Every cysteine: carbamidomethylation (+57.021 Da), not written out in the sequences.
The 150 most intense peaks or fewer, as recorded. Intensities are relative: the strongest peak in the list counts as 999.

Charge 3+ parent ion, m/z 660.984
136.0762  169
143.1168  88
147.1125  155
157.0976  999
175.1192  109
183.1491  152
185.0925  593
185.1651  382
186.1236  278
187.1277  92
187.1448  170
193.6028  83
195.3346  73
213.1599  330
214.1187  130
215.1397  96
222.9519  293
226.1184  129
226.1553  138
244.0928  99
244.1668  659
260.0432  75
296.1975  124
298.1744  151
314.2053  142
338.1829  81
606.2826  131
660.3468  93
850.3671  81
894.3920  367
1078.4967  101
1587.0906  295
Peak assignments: [(147.1125, "y1"), (244.1668, "y2"), (850.3671, "y8"), (1078.4967, "y10"), (185.0925, "b2"), (298.1744, "b3"), (226.1553, "y2-H2O"), (157.0976, "a2"), (185.1651, "internal LV-CO"), (213.1599, "internal LV")]
Peptide call: SPIPEEHLVEESSDSTPK
Probability correct: 90%
PTMs: none; Share of listed intensity explained: 52%; Bonds covered: 6 of 17; Species: Sordaria macrospora; Precursor neutral mass: 1979.930 Da

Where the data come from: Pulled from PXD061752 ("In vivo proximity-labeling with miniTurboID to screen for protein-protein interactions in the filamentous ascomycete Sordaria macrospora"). Species sampled: Sordaria macrospora. Protease used: trypsin. Run on Q Exactive HF. These are deconvoluted peaks, so an ion of higher charge, the precursor included, can appear at its 1+ m/z.